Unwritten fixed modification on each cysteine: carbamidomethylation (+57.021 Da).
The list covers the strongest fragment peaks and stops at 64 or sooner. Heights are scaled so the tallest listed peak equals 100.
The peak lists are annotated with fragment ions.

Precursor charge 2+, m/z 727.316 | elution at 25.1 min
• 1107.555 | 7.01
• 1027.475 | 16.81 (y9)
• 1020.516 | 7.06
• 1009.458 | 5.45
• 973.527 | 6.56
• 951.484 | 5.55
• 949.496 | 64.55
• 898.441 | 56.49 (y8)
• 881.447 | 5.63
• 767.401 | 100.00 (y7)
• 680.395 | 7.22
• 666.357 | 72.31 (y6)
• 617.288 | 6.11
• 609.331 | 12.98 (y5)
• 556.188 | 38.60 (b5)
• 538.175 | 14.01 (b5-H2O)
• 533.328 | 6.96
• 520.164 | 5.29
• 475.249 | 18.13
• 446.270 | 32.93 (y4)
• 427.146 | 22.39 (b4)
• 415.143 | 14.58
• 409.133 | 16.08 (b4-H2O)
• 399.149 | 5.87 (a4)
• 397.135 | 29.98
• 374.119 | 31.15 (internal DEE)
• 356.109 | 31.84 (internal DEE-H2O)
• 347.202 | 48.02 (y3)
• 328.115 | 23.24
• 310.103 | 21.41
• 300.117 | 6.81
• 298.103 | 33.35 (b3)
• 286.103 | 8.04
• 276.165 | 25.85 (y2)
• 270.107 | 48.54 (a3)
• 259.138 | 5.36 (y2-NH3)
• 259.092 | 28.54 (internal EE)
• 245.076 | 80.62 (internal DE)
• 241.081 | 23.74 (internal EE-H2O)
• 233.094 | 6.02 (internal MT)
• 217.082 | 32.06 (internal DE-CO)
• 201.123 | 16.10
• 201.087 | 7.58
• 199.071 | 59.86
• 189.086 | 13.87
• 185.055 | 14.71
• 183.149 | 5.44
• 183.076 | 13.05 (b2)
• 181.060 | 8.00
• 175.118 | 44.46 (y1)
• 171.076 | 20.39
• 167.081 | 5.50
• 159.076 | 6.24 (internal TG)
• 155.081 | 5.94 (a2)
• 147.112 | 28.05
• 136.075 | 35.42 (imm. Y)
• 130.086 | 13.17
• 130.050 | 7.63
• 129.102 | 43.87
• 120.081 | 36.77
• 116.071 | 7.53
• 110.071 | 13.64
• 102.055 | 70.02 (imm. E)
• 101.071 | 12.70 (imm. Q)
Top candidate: (pyro)-QADEEMTGYVATR, probability 99%
Explained intensity: 64% | From protein: Mitogen-activated protein kinase 11 (MAPK11, Q15759) | Position in protein: 174-186 | Species: Homo sapiens | Residues the ladder does not order: Q1-A2

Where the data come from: The material is from Homo sapiens. Recorded for this sample: run type: fraction series; material: post-mortem brain tissue; clinical group: dementia; fraction: ERLIC fraction 16. Proteins were proteolysed with trypsin. The peptide ions were fragmented by HCD.